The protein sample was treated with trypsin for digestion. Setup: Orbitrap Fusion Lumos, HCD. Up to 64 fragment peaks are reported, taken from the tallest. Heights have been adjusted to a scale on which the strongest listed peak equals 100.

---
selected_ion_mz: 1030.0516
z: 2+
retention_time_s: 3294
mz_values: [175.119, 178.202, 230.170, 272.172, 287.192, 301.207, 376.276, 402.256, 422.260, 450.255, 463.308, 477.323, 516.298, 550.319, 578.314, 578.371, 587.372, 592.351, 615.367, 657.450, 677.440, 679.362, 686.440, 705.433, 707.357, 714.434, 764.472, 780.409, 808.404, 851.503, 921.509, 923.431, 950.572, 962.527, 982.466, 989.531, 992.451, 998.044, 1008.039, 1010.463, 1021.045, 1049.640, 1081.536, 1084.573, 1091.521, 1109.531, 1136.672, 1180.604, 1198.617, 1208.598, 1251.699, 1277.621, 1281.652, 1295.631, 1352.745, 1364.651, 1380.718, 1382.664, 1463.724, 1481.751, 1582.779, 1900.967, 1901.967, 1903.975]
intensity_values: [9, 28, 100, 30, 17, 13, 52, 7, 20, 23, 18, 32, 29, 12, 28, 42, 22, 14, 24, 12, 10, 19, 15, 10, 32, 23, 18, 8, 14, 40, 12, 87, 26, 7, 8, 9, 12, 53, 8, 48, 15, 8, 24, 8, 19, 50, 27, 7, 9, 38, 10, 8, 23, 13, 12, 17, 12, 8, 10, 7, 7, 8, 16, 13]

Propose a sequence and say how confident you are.
  (+229.16)-GYQETDSVVSSVTTK(+229.16): confident

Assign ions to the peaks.
- whole tag, 230.170
- b1, 287.192
- y1, 376.276
- a2, 422.260
- b2, 450.255
- y2, 477.323
- a3, 550.319
- b3, 578.314
- y3, 578.371
- y4, 677.440
- a4, 679.362
- b4, 707.357
- y5, 764.472
- a5, 780.409
- b5, 808.404
- y6, 851.503
- b6, 923.431
- y7, 950.572
- a7, 982.466
- b7-H2O, 992.451
- b7, 1010.463
- parent-H2O^2, 1021.045
- y8, 1049.640
- a8, 1081.536
- b8-H2O, 1091.521
- b8, 1109.531
- y9, 1136.672
- a9, 1180.604
- b9, 1208.598
- y10, 1251.699
- b10-H2O, 1277.621
- b10, 1295.631
- y11, 1352.745
- b11-H2O, 1364.651
- b11, 1382.664
- b12-H2O, 1463.724
- b13, 1582.779